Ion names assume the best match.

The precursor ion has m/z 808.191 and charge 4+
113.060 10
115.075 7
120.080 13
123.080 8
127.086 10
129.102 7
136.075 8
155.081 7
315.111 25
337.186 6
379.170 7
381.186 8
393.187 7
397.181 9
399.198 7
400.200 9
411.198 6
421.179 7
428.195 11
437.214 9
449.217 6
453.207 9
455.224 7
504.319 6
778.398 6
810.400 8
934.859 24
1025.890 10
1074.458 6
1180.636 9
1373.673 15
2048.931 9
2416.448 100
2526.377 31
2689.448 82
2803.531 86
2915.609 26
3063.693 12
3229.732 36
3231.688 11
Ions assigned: 2526.377 y23; 2689.448 y24; 934.859 y25+++; 2915.609 y26; 1025.890 y27+++; 155.081 b2; 315.111 b3; 428.195 b4; 129.102 y1-H2O; 127.086 a2; 400.200 a4; 3229.732 precursor; 120.080 Imm-F; 136.075 Imm-Y
Best hit: GPC[Carbamidomethyl]IIYNEDNGIIKAFRNIPGITLLNVSK
Probability correct: 60%
Other contenders: another sequence or form - 40%

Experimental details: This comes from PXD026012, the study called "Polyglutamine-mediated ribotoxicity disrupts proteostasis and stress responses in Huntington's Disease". The study covers Homo sapiens and Mus musculus. The study asks how polyglutamine-expanded huntingtin disrupts translation, leading to ribosome pausing, collisions and eIF5A depletion in Huntington's disease models. Proteomics was done on isolated polysomes, including RNase-digested polysomes, and on detergent-resistant aggregate fractions from HD mouse brain and cultured cells. Sample details: method: HCD, Orbitrap MS/MS peak list (MaxQuant). Digestion of the proteins employed trypsin. Fragments with a clear isotope pattern were recalculated as singly charged ions.